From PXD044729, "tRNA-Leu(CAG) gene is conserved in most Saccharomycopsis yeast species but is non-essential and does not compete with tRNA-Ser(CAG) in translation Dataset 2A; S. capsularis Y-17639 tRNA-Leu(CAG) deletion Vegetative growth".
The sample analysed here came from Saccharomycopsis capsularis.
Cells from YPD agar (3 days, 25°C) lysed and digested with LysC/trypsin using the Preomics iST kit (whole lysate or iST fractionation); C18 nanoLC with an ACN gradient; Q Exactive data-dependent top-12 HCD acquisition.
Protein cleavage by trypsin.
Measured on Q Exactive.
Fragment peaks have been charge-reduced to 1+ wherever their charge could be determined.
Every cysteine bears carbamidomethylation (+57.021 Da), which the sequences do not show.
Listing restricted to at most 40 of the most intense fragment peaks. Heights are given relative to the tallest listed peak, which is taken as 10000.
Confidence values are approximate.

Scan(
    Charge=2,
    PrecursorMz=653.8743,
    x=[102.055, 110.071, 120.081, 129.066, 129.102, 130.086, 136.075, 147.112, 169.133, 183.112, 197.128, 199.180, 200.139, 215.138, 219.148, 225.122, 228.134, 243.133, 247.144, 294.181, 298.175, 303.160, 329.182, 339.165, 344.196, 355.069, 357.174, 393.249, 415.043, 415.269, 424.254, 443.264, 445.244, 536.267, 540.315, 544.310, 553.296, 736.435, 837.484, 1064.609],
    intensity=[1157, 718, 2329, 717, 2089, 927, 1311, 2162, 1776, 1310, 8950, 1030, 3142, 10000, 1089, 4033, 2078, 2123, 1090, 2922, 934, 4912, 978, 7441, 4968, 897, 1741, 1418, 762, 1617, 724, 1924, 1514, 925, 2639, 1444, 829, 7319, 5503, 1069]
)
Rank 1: ELNITPVFVFK (0.99)
Mods: none
Formula: C64H99N13O16
Calculated monoisotopic mass: 1305.7333 Da
Precursor mass error: +0.6 ppm
Cleavages seen: 8 of 10
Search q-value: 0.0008
Source protein: Mkt1 protein (DASC09_020470, A0AAV5QIU9)
Residues: 72-82
Neutral mass: 1305.734 Da
Order not fixed by the main ion series: E1-L2, P6-V7
Fragment matches:
a2: 215.138
int. PV: 197.128
b3-H2O: 339.165
y6: 736.435
y7: 837.484
int. PVF: 344.196
b2-H2O: 225.122
int. LN-CO: 200.139
y2: 294.181
y4: 540.315
Imm-F: 120.081
y1: 147.112
b2: 243.133
y1-H2O: 129.102
int. LN: 228.134
int. PVFV: 443.264
int. PV-CO: 169.133
b3: 357.174
int. TPVF: 445.244
y3: 393.249
a1: 102.055
int. VF: 247.144
int. VF-CO: 219.148
y9: 1064.609
a3: 329.182
int. TPV: 298.175
y1-NH3: 130.086
b5-H2O: 553.296